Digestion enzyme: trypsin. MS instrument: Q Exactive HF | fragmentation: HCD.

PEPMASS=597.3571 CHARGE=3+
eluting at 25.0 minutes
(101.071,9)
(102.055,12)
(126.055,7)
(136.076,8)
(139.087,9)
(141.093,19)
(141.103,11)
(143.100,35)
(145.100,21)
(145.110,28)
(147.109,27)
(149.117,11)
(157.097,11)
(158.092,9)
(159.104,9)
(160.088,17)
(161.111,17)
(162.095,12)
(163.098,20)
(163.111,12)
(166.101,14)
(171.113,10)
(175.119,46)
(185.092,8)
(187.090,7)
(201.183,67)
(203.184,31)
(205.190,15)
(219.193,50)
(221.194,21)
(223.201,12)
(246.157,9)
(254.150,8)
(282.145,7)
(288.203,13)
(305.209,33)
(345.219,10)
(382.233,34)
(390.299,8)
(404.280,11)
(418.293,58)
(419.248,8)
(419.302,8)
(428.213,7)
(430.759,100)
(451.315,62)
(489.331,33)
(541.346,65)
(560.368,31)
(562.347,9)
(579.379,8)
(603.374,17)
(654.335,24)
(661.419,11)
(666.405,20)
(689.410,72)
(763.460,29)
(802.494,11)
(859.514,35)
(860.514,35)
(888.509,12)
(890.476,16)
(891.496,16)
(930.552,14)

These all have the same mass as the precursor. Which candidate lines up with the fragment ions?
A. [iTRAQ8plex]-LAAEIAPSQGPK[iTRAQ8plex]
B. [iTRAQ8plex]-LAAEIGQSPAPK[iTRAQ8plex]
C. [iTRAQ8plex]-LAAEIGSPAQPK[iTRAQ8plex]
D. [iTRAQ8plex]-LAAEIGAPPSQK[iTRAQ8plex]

D
b and y ions that find a matching peak: 6 for A, 7 for B, 7 for C and 14 for D.

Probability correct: 99%
Peaks accounted for: 451.32 is y1 +K[iTRAQ8plex] | 579.38 is y2 +Q | 666.41 is y3 +S | 763.46 is y4 +P | 382.23 is y4²⁺ | 860.51 is y5 +P | 430.76 is y5²⁺ | 418.29 is b1 +[iTRAQ8plex]-L | 489.33 is b2 +A | 560.37 is b3 +A | 689.41 is b4 +E | 802.49 is b5 +I | 859.51 is b6 +G | 930.55 is b7 +A | 562.35 is y2-NH3 | 390.30 is a1 | 661.42 is a4 | 282.15 is int PPS | 101.07 is imm Q | 102.06 is imm E | 305.21 is whole tag